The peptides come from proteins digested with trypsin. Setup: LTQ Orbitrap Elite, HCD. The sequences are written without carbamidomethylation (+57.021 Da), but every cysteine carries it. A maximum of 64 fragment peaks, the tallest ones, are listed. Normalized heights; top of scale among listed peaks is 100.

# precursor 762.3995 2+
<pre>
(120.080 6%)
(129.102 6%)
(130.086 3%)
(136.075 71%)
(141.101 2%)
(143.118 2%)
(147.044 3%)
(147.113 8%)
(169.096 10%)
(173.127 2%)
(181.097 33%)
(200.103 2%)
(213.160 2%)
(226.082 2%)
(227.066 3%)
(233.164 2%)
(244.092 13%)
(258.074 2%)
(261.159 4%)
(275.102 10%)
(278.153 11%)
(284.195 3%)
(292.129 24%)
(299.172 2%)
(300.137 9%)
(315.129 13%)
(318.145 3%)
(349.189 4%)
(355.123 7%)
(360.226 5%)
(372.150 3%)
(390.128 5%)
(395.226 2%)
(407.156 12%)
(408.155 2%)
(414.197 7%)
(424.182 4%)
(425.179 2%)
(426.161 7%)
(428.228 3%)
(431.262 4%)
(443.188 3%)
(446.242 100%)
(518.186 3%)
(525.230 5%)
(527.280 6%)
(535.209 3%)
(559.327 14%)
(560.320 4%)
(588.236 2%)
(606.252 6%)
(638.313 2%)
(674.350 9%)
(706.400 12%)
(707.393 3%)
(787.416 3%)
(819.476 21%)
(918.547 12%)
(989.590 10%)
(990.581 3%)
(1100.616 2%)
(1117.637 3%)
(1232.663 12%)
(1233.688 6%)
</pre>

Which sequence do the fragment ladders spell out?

A neutral mass of 1522.784 Da follows from the precursor at m/z 762.3995 with charge 2+.

y-ion series, C-terminus onward, starting at 19.018 (water plus a proton):
y1 147.113: +128.095 = K
y2 278.153: +131.040 = M
y3 349.189: +71.036 = A
y4 446.242: +97.053 = P
y5 559.327: +113.085 = L/I
y6 706.400: +147.073 = F
y7 819.476: +113.076 = L/I
y8 918.547: +99.071 = V
y9 989.590: +71.043 = A
y10 1117.637: +128.047 = Q
y11 1232.663: +115.026 = D
The whole peptide (MH+) lies 291.13 above the last y ion, matching perhaps Q + Y (order unknown)

b-ion series, N-terminus onward, starting at 1.007 (a proton):
b2 292.129: +291.122 = perhaps Q + Y (order unknown)
b3 407.156: +115.027 = D
b4 535.209: +128.053 = Q
b5 606.252: +71.043 = A

What the steps support is [291.122]DQAVLFLPAMK; they leave the rest open. Any L could be I.

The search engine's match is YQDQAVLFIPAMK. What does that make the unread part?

- YQ: calculated 291.122, observed 291.122
Its calculated mass is 1522.785 Da, and the precursor gives 1522.784.

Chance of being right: 0.99
Assigned peaks: 120.080 (imm(F)), 129.102 (y1-H2O), 130.086 (y1-NH3), 136.075 (imm(Y)), 141.101 (internal PA-CO), 147.113 (y1), 169.096 (internal PA), 200.103 (internal QA), 213.160 (internal VL), 233.164 (internal LF-CO), 244.092 (internal QD), 261.159 (internal LF), 275.102 (b2-NH3), 278.153 (y2), 284.195 (internal AVL), 292.129 (b2), 299.172 (internal QAV), 300.137 (internal PAM), 315.129 (internal DQA), 349.189 (y3), 360.226 (internal VLF), 372.150 (internal QDQ), 390.128 (b3-NH3), 407.156 (b3), 414.197 (internal DQAV), 431.262 (internal AVLF), 443.188 (internal QDQA), 446.242 (y4), 518.186 (b4-NH3), 535.209 (b4), 559.327 (y5), 588.236 (b5-H2O), 606.252 (b5), 706.400 (y6), 819.476 (y7), 918.547 (y8), 989.590 (y9), 1100.616 (y10-NH3), 1117.637 (y10), 1232.663 (y11)